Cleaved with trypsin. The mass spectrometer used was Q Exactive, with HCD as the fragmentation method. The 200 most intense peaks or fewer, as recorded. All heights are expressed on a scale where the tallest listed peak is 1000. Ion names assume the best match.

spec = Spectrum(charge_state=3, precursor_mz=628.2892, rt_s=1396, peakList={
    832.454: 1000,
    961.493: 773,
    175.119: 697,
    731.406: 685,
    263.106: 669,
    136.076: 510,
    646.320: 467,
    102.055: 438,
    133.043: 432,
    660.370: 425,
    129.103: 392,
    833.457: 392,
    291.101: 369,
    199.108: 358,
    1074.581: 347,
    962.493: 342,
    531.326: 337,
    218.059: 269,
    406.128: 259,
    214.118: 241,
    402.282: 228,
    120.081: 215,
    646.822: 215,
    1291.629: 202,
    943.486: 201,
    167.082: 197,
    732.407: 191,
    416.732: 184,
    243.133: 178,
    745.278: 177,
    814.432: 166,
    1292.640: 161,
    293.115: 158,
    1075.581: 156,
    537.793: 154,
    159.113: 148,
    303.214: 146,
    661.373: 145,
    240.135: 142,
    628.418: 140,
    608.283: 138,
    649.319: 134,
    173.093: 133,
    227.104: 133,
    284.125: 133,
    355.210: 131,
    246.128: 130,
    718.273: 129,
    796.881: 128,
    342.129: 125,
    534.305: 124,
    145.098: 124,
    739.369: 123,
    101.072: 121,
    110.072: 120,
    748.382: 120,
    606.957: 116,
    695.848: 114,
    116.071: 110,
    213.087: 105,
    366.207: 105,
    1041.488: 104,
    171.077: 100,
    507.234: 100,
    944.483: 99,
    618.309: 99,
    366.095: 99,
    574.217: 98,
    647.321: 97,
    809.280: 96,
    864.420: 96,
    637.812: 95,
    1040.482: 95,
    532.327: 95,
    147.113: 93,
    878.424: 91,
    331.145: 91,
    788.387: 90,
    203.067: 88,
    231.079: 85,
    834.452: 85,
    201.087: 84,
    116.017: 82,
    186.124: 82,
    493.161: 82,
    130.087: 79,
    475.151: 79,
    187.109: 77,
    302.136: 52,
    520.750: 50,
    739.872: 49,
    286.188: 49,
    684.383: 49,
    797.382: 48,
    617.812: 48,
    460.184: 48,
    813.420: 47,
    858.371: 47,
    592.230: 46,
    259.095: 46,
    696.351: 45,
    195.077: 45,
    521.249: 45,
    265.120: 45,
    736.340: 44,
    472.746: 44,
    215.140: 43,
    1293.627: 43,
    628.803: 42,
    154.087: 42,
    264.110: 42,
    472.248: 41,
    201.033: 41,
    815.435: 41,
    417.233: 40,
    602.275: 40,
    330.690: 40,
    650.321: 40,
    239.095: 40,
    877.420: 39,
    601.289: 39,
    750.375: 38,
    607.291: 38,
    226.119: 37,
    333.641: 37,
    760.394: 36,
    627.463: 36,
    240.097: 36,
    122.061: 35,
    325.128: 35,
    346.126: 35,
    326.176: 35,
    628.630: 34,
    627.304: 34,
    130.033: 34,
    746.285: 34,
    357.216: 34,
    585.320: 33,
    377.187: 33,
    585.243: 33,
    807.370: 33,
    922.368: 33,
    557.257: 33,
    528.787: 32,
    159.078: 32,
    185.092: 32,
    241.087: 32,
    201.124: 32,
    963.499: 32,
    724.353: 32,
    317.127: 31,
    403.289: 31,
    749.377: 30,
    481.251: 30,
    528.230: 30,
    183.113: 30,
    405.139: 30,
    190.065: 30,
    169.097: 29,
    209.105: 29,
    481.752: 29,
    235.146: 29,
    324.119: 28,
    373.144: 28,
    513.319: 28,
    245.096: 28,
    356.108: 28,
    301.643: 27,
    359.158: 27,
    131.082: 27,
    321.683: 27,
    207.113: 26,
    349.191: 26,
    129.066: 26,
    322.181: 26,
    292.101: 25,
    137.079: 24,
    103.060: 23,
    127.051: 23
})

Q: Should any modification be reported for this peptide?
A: Yes. Present: oxidation on M1, methylation on E2 and carbamidomethylation on C7.

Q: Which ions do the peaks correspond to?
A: 175.119 -> y1; 303.214 -> y2; 402.282 -> y3; 531.326 -> y4; 660.370 -> y5; 330.690 -> y5(2+); 731.406 -> y6; 366.207 -> y6(2+); 832.454 -> y7; 416.732 -> y7(2+); 961.493 -> y8; 481.251 -> y8(2+); 1074.581 -> y9; 537.793 -> y9(2+); 617.812 -> y10(2+); 1291.629 -> y11; 646.320 -> y11(2+); 695.848 -> y12(2+); 739.369 -> y13(2+); 796.881 -> y14(2+); 291.101 -> b2; 406.128 -> b3; 493.161 -> b4; 592.230 -> b5; 809.280 -> b7; 922.368 -> b8; 286.188 -> y2-17; 513.319 -> y4-18; 321.683 -> y5-18(2+); 943.486 -> y8-18; 472.248 -> y8-18(2+); 528.787 -> y9-18(2+); 637.812 -> y11-17(2+); 227.104 -> b2-64; 342.129 -> b3-64; 475.151 -> b4-18; 528.230 -> b5-64; 574.217 -> b5-18; 745.278 -> b7-64; 858.371 -> b8-64; 263.106 -> a2; 606.957 -> precursor-64(3+); 145.098 -> internal TA-28; 159.113 -> internal SV-28; 169.097 -> internal SV-18; 173.093 -> internal TA; 187.109 -> internal SV; 190.065 -> internal GC[Carbamidomethyl]-28; 201.087 -> internal AE; 203.067 -> internal DS; 215.140 -> internal LE-28; 218.059 -> internal GC[Carbamidomethyl]; 243.133 -> internal LE; 259.095 -> internal E[Methyl]D; 284.125 -> internal DSV-18; 302.136 -> internal DSV; 317.127 -> internal VGC[Carbamidomethyl]; 331.145 -> internal GC[Carbamidomethyl]L; 346.126 -> internal E[Methyl]DS; 357.216 -> internal EVK; 359.158 -> internal DSVG; 460.184 -> internal GC[Carbamidomethyl]LE; 102.055 -> imm E; 133.043 -> imm C(cam); 103.060 -> imm E M+1; 264.110 -> a2 M+1; 292.101 -> b2 M+1; 403.289 -> y3 M+1; 417.233 -> y7(2+) M+1; 472.746 -> y8-18(2+) M+1; 481.752 -> y8(2+) M+1; 532.327 -> y4 M+1; 607.291 -> precursor-64(3+) M+1; 646.822 -> y11(2+) M+1; 647.321 -> y11(2+) M+2; 661.373 -> y5 M+1; 696.351 -> y12(2+) M+1; 732.407 -> y6 M+1; 739.872 -> y13(2+) M+1; 746.285 -> b7-64 M+1; 797.382 -> y14(2+) M+1; 833.457 -> y7 M+1; 944.483 -> y8-18 M+1; 962.493 -> y8 M+1; 963.499 -> y8 M+2; 1075.581 -> y9 M+1; 1292.640 -> y11 M+1

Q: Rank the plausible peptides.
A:
1. M[Oxidation]E[Methyl]DSVGC[Carbamidomethyl]LETAEEVKR, probable

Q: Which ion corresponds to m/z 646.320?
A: Peak m/z 646.320 -> y11(2+): the last 11 residues (GCLETAEEVKR), charge 2+.

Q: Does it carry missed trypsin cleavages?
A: 1, on the C-terminal side of K15.

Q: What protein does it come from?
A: Myosin-9 (MYH9, P35579), residues 1373 to 1388.

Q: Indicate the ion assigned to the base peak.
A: m/z 832.454 corresponds to y7, i.e. the last 7 residues (TAEEVKR), charge 1+.